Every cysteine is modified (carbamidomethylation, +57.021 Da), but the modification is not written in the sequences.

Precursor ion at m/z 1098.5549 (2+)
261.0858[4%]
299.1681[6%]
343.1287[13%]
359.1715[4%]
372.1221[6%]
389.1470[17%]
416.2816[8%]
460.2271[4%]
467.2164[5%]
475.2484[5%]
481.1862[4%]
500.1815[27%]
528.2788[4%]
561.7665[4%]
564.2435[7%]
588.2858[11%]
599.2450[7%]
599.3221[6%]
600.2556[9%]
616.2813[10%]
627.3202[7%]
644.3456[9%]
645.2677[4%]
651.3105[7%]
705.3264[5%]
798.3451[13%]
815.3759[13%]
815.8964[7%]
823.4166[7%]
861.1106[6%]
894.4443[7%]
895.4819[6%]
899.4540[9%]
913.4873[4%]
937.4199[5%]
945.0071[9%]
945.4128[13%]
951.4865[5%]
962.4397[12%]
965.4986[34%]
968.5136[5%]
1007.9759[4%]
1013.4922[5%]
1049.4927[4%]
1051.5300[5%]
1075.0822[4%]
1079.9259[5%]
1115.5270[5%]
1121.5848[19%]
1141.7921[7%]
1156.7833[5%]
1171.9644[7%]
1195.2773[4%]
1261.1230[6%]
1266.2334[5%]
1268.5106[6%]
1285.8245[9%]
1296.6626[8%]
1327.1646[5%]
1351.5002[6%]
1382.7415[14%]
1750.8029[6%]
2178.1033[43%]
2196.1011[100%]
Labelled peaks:
372.1221	b3-17
389.1470	b3
416.2816	y4
500.1815	b4-17
599.2450	b5-17
616.2813	b5
798.3451	b7-17
815.3759	b7
823.4166	y7
894.4443	y8
895.4819	y16-18(2+)
945.4128	b8-17
962.4397	b8
965.4986	y9
1121.5848	y10
2196.1011	prec
First choice: QMEQVAQFLK(fo)AAEDYGVIK
Probability correct: 90%
Runners-up: none
Mods: formylation on K10 | Molecular formula: C98H154N24O31S | Explained intensity: 47% | Cleavages seen: 9 of 18 | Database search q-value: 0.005 | From protein: Transgelin (TAGLN, Q01995) | Precursor neutral mass: 2195.095 Da | Order taken from the database: Q1-E3, Q4-V5, A6-Q7, E13-Y15, G16-K19

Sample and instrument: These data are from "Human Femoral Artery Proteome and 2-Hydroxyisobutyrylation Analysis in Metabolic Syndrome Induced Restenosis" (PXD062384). The sample was prepared from Homo sapiens. The digestion used trypsin. Acquired on timsTOF Pro. Fragments with a clear isotope pattern were recalculated as singly charged ions.